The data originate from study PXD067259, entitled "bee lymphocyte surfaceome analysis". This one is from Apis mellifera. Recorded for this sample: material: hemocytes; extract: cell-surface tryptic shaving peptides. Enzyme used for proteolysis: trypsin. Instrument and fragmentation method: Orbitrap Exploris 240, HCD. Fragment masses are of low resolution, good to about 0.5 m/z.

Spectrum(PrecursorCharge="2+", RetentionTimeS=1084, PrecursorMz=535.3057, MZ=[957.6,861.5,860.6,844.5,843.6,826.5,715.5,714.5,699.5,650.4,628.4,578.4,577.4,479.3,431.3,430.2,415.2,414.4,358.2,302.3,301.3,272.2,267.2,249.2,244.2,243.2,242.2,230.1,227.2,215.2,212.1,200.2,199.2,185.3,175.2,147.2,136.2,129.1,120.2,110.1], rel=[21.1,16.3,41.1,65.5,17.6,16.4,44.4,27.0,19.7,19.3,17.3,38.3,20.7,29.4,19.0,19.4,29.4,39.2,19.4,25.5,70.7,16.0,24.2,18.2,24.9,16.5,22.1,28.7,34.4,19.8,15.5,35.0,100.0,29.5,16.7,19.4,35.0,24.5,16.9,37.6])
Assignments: 199.2 is a2, 301.3 is y3, 414.4 is y4, 110.1 is immonium H, 136.2 is immonium Y, 227.2 is b2, 714.5 is y6, 244.2 is y2, 129.1 is y1-H2O, 577.4 is y5, 147.2 is y1, 843.6 is y7, 628.4 is a5, 826.5 is b7
Sequences that fit:
#1 LLEHYLGPK - very strong, 99%
Mods: none | Chemical formula: C51H80N12O13 | Calculated mass: 1068.5968 Da | Matched intensity: 42% | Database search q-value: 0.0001 | Residues whose order the peaks leave open: none